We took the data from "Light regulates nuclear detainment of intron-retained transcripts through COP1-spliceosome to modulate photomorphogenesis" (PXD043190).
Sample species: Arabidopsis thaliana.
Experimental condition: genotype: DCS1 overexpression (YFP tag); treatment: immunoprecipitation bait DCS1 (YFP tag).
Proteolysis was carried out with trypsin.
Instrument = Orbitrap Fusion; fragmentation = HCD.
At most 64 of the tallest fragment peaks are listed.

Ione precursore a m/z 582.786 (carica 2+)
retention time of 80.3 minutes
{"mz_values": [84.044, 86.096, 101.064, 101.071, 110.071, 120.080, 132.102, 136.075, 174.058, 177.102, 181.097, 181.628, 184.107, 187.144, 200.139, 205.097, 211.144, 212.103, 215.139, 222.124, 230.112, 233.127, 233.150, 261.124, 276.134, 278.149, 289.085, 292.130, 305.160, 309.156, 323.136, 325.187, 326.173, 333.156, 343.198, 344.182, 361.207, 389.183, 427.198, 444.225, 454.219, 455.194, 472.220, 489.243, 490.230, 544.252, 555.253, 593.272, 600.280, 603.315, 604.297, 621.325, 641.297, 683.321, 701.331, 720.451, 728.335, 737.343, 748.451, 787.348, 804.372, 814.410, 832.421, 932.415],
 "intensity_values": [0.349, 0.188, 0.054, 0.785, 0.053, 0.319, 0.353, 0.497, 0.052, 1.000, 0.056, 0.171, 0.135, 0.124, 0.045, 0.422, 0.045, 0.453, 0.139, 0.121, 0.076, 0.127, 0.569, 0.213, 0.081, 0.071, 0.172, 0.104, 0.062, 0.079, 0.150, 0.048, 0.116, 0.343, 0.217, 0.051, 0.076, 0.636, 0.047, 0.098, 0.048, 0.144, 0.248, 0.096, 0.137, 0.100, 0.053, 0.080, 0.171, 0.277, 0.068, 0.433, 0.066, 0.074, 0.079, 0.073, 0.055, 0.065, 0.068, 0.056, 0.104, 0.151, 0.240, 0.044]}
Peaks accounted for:
  132.102 y1
  233.150 y2
  361.207 y3
  621.325 y5
  832.421 y7
  205.097 b2
  333.156 b3
  544.252 b5
  641.297 b6
  804.372 b7
  932.415 b8
  215.139 y2-H2O
  343.198 y3-H2O
  344.182 y3-NH3
  603.315 y5-H2O
  604.297 y5-NH3
  814.410 y7-H2O
  787.348 b7-NH3
  177.102 a2
  305.160 a3
  184.107 int(PN-CO)
  212.103 int(PN)
  230.112 int(QT)
  233.127 int(PY-CO)
  261.124 int(PY)
  276.134 int(FQ)
  292.130 int(YQ)
  309.156 int(PNP)
  389.183 int(PYQ)
  472.220 int(PNPY)
  490.230 int(PYQT)
  600.280 int(PNPYQ)
  84.044 immonium Q-NH3
  86.096 immonium L/I
  101.071 immonium Q
  120.080 immonium F
  136.075 immonium Y
Leading candidate: GFQPNPYQTL
ID confidence: 99%
Chemical formula: C54H77N13O16
Monoisotopic mass: 1163.5611 Da
Intensity explained: 81%